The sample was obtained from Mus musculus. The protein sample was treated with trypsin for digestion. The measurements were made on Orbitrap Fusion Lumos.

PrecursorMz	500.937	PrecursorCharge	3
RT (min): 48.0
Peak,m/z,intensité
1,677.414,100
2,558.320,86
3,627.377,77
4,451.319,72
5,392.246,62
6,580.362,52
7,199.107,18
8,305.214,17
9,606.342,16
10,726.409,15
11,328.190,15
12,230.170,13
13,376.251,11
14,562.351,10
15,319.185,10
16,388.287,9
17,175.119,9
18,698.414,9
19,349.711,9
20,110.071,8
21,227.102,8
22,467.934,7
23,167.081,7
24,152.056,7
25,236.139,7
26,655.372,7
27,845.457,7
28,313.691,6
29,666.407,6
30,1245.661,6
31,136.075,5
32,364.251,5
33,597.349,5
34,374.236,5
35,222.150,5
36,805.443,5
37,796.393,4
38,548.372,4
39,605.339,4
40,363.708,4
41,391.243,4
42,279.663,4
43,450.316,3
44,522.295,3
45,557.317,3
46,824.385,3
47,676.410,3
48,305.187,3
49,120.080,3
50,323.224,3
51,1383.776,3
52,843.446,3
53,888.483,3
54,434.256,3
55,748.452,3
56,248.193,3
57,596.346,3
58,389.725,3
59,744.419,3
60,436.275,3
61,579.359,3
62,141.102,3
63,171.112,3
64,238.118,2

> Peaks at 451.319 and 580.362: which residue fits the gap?
The gap equals 129.043 and corresponds to glutamate (E), which has a residue mass of 129.043.

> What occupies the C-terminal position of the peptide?
K, lysine.

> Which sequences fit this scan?
(+304.21)-SPS(+79.97)PAPEK(+304.21) (99%)

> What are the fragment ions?
199.107  int(PE-CO)
227.102  int(PE)
305.214  whole tag
364.251  a1
392.246  b1
451.319  y1
558.320  b3-H3PO4
562.351  y2-H2O
580.362  y2
655.372  b4-H3PO4
677.414  y3
726.409  b5-H3PO4
748.452  y4
796.393  a5
824.385  b5

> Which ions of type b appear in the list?
b1 and b5.